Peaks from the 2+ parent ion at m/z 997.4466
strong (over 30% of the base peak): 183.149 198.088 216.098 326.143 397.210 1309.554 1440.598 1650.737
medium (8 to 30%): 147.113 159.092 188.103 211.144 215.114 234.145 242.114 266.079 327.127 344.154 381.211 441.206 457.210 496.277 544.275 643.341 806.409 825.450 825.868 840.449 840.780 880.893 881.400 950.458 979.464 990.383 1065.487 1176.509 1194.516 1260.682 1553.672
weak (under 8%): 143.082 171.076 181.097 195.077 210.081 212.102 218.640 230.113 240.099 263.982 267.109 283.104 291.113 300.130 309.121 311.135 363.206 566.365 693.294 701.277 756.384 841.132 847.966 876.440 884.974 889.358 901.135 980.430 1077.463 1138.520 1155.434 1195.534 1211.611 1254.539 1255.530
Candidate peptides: {"NTQPIMDT[+27.9949]DGSYFVYSK": 0.90}
Formula: C88H128N20O31S
Matched intensity: 67%
Observed mass: 1992.879 Da
Fragment annotation:
- 147.11: y(1)
- 183.15: internal-PI-CO
- 188.10: a(2)
- 198.09: b(2)-H2O
- 211.14: internal-PI
- 212.10: internal-TQ-H2O
- 216.10: b(2)
- 230.11: internal-TQ
- 234.15: y(2)
- 326.14: b(3)-H2O
- 327.13: b(3)-NH3
- 344.15: b(3)
- 397.21: y(3)
- 441.21: b(4)
- 457.21: internal-PIMD
- 496.28: y(4)
- 643.34: y(5)
- 701.28: internal-PIMDT[+27.9949]D
- 806.41: y(6)
- 825.87: y(14)²⁺
- 880.89: y(15)-H2O²⁺
- 881.40: y(15)-NH3²⁺
- 950.46: y(8)
- 1065.49: y(9)
- 1176.51: y(10)-H2O
- 1194.52: y(10)
- 1309.55: y(11)
- 1440.60: y(12)
- 1553.67: y(13)
- 1650.74: y(14)

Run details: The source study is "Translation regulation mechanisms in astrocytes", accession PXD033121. Derived from Mus musculus. Proteolysis: trypsin. Run on Q Exactive HF, fragmented with HCD.